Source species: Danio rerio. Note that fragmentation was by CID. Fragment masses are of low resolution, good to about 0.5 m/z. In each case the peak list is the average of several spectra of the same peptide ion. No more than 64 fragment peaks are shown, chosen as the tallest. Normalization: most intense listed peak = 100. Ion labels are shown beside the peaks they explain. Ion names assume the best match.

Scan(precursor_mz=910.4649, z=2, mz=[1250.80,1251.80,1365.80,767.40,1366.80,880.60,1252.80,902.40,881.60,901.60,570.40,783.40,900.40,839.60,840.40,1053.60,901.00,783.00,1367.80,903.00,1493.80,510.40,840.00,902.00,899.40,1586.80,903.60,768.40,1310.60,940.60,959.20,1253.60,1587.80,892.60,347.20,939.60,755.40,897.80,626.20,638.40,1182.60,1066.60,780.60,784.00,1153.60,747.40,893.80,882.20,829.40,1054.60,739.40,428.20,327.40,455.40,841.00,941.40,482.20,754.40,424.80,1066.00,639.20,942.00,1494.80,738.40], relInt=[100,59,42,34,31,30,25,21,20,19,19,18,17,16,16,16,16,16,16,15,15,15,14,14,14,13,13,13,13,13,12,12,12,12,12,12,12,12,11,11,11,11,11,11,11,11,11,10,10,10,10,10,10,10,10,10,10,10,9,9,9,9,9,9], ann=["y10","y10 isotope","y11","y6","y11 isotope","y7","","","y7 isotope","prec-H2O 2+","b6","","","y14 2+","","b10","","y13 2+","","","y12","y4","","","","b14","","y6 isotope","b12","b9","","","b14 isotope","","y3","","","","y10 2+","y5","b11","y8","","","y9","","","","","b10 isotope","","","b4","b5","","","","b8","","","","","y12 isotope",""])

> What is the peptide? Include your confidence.
1) AALAQDPSWIEQYISK	99%

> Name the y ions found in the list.
y3, y4, y5, y6, y7, y8, y9, y10, y11, y12, y13 and y14.

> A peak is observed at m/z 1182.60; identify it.
You are looking at b11 at m/z 1182.60, which corresponds to the first 11 residues (AALAQDPSWIE), charge 1+.

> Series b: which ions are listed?
b4, b5, b6, b8, b9, b10, b11, b12 and b14.